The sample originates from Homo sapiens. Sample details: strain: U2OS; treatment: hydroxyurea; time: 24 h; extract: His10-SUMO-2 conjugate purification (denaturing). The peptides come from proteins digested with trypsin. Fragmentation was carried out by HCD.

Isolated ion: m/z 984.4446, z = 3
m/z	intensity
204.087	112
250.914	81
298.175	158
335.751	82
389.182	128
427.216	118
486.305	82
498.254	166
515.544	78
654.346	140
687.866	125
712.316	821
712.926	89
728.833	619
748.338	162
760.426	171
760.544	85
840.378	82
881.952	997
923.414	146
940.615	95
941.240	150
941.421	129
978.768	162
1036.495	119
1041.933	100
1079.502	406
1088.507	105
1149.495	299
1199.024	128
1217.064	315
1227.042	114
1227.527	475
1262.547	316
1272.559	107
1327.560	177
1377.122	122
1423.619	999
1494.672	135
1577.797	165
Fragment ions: b3 (298.18), b4 (427.22), y4 (486.31), b5 (498.25), b7 (654.35), y12^2+ (712.32), y15^2+ (840.38), y9 (1079.50), y23^2+ (1227.04), y24^2+ (1262.55), y12 (1423.62), y13 (1494.67)
Call: TPVEAGVSQSDAENAAPSC[+57.0215]PDEHDTLPR as its M+1 isotope [0.80]; or TPVEAGVSQ[+0.9840]SDAENAAPSC[+57.0215]PDEHDTLPR [0.05]
Either deamidation, or the instrument picked a heavier isotope.
Neutral mass: 2950.312 Da (M+1 peak)